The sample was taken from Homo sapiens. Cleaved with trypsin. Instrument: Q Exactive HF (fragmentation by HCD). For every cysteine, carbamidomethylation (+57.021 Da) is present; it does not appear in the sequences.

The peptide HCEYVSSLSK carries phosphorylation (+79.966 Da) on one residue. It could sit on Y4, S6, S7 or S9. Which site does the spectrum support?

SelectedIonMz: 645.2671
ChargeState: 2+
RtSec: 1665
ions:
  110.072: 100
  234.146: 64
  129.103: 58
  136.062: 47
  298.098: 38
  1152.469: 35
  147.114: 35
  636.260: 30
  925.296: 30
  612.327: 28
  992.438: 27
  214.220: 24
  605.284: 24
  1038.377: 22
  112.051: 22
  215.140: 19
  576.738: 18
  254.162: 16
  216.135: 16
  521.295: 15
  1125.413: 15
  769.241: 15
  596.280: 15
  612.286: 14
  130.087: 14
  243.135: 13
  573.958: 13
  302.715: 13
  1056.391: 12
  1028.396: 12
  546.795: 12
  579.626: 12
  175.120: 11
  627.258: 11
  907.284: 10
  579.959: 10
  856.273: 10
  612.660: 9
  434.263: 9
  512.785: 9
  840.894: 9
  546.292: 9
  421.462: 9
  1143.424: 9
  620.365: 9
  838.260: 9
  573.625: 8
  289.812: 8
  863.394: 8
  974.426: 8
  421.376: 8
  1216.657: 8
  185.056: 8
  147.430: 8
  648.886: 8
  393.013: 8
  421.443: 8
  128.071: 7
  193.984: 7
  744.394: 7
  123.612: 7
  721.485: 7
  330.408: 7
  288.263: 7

The peptide is HCEY(ph)VSSLSK; the site is Y4. Evidence: y5 at 521.295, y6 at 620.365 and b5 at 769.241. Fits Y4. Does not fit S6. For y5 at 521.295, b5 at 769.241 and b6 at 856.273, Y4 gives a match and placement on S7 gives none. Putting the modification on Y4 matches y2 at 234.146, y5 at 521.295 and b5 at 769.241; putting it on S9 does not.

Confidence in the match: 99%
Fragment ions: 110.072 [H immonium], 129.103 [y1-H2O], 130.087 [y1-NH3], 147.114 [y1], 216.135 [y2-H2O], 234.146 [y2], 298.098 [b2], 434.263 [y4], 521.295 [y5], 576.738 [y9^2], 596.280 [precursor-H3PO4^2], 620.365 [y6], 636.260 [precursor-H2O^2], 769.241 [b5], 838.260 [b6-H2O], 856.273 [b6], 863.394 [y7], 925.296 [b7-H2O], 974.426 [y8-H2O], 992.438 [y8], 1028.396 [a8], 1038.377 [b8-H2O], 1056.391 [b8], 1125.413 [b9-H2O], 1143.424 [b9], 1152.469 [y9]